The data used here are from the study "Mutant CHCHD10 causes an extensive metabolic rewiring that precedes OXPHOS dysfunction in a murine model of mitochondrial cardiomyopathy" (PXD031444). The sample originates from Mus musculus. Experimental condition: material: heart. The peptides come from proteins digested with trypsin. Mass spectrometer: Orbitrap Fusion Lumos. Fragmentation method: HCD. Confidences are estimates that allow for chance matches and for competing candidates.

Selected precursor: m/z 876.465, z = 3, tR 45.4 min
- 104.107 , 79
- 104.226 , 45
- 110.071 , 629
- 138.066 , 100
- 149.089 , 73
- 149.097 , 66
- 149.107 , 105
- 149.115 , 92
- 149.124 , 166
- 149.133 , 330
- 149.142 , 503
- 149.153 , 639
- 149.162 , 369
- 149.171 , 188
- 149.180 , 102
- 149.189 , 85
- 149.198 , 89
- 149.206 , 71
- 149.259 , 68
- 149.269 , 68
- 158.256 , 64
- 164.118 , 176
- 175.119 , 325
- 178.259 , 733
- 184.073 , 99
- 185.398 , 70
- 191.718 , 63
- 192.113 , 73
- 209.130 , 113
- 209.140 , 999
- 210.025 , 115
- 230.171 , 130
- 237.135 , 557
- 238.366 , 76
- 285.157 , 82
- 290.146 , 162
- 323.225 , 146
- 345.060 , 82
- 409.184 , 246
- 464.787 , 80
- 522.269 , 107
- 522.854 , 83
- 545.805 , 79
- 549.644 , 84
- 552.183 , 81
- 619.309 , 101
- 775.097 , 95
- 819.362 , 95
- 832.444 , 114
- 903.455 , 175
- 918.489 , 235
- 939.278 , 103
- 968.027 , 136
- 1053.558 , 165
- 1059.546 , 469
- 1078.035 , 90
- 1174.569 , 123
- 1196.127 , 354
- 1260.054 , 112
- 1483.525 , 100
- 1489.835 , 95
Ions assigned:
110.07 → H immonium
175.12 → y1
209.14 → a2
237.14 → b2
285.16 → int. LGN
290.15 → y2
409.18 → b4
522.27 → b5
619.31 → y5
832.44 → y13++
903.46 → y8
918.49 → y15++
968.03 → y16++
1053.56 → y18++
1059.55 → y10
1174.57 → y11
1196.13 → y21++
Peptide call: HVGDLGNVTAGK[TMTpro]DGVANVSIEDR
Probability correct: 99%
Modifications: a TMTpro tag on K12; Calculated mass: 2626.3635 Da; Intensity explained: 44%; Bond coverage: 12 of 22; Protein: Superoxide dismutase [Cu-Zn] (Sod1, P08228); Protein positions: 81-103; Protein's organism: Mus musculus; Precursor neutral mass: 2626.373 Da; Order taken from the database: H1-V2, G3-D4, G6-N7, T9-A10, G11-K12, G14-V15, A16-V18, S19-E21